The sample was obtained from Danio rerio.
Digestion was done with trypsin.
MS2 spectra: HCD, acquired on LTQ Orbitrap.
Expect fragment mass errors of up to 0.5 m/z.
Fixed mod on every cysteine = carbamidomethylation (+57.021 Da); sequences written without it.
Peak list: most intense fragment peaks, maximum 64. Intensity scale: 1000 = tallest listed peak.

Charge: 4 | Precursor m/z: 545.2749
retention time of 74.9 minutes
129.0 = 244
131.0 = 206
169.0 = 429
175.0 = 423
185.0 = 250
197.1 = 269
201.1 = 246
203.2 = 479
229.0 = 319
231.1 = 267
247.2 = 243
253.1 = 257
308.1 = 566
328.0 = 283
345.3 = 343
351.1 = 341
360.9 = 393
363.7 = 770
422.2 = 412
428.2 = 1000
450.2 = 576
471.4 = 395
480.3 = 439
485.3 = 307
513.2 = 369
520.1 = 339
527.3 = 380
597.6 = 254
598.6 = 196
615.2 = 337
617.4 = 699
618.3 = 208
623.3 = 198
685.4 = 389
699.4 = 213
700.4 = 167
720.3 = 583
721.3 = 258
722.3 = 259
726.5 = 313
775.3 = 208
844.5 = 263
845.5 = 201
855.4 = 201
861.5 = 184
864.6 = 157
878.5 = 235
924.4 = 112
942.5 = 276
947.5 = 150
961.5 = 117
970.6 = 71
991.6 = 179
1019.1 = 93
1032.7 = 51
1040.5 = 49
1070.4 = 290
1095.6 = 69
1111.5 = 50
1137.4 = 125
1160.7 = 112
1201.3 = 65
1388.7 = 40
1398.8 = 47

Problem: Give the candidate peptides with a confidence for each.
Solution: RGHVFEESQVMGTPMFVVK (prob. 99%)

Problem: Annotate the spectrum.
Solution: 428.2 (b7++), 363.7 (b6++), 720.3 (y6), 450.2 (b4), 422.2 (a4), 360.9 (y6++), 345.3 (y3), 351.1 (b3), 1070.4 (b9), 197.1 (b2-NH3), 721.3 (y6 M+1), 129.0 (a1 or y1-H2O), 247.2 (y4++), 878.5 (y8), 855.4 (b7), 623.3 (y5), 924.4 (b8-H2O)